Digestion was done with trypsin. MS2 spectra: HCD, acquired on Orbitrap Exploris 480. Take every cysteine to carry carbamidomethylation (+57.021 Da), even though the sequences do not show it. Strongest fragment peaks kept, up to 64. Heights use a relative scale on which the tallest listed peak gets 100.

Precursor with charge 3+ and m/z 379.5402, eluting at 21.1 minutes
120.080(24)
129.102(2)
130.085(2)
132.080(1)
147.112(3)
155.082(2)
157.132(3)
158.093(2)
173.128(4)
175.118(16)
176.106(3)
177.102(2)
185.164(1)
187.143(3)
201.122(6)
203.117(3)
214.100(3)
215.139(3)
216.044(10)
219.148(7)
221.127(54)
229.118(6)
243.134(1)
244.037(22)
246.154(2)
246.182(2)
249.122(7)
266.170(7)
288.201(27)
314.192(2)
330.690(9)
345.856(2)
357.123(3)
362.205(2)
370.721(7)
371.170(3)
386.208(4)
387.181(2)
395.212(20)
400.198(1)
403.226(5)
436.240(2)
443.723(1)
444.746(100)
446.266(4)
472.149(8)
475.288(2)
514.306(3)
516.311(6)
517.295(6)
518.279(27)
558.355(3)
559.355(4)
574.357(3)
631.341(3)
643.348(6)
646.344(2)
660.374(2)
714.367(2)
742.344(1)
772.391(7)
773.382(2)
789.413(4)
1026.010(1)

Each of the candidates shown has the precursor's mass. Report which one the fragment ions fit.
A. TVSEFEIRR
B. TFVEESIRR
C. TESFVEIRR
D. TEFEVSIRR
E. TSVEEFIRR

Candidate B, TFVEESIRR.

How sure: 0.99
Assigned peaks: 175.12 (y1+); 266.17 (y4++); 660.37 (y5+); 330.69 (y5++); 789.41 (y6+); 395.21 (y6++); 444.75 (y7++); 518.28 (y8++); 345.86 (y8+++); 249.12 (b2+); 158.09 (y1-NH3+); 314.19 (y2-NH3+); 514.31 (y4-NH3+); 643.35 (y5-NH3+); 772.39 (y6-NH3+); 386.21 (y6-H2O++); 221.13 (a2+); 173.13 (int(SI-CO)); 201.12 (int(SI)); 229.12 (int(VE)); 120.08 (immonium F)